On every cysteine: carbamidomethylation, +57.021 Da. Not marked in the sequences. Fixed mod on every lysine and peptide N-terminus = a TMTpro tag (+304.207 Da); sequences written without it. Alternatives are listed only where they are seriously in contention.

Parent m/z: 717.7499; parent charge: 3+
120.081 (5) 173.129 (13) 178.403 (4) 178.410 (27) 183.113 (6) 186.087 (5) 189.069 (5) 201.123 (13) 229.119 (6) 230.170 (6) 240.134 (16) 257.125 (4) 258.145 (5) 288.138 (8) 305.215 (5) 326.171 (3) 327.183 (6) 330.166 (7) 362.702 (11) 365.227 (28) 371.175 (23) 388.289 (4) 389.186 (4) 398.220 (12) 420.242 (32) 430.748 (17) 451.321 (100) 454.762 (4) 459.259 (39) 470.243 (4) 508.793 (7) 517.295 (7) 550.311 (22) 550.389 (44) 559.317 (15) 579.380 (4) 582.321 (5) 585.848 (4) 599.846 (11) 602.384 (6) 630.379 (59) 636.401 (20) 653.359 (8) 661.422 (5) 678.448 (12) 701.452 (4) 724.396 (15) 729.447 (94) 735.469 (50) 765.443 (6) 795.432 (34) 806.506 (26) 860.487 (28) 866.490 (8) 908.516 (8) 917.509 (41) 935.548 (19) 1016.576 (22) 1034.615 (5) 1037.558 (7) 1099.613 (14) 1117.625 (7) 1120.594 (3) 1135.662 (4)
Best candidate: DPIVMGVTVEAGQVK
Posterior probability: 0.99
Mods: only the fixed ones | Elemental formula: C83[13C]14H165N19[15N]4O28S | Calculated monoisotopic mass: 2150.2266 Da | Mass error: +0.6 ppm | Share of listed intensity explained: 65% | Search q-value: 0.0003 | Protein: Eukaryotic translation initiation factor 5B (EIF5B, O60841) | Residues: 1106-1120 | Measured neutral mass: 2150.228 Da | Residues whose order the peaks leave open: none
Marked peaks:
  451.321 y_1
  729.447 b_4
  630.379 b_3
  735.469 y_4
  550.389 y_2
  917.509 b_6
  420.242 b_1
  860.487 b_5
  806.506 y_5
  1016.576 b_7
  935.548 y_6
  240.134 int(GVT-H2O)
  1099.613 b_8-H2O
  201.123 int(VT)
  173.129 int(VT-CO)
  678.448 y_3
  288.138 int(VMG)
  330.166 int(TVE)
  1117.625 b_8
  517.295 b_2
  602.384 a_3
  183.113 int(VT-H2O)
  229.119 int(VE)
  305.215 cleaved tag
  661.422 y_3-NH3
  258.145 int(GVT)
  189.069 int(MG)
  186.087 int(GQ)
  1034.615 y_7
  257.125 int(AGQ)
  701.452 a_4
  1135.662 y_8
  389.186 int(MGVT)

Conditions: The specimen is from Homo sapiens. Protease for the digest: trypsin. Acquired on Orbitrap Fusion Lumos with HCD.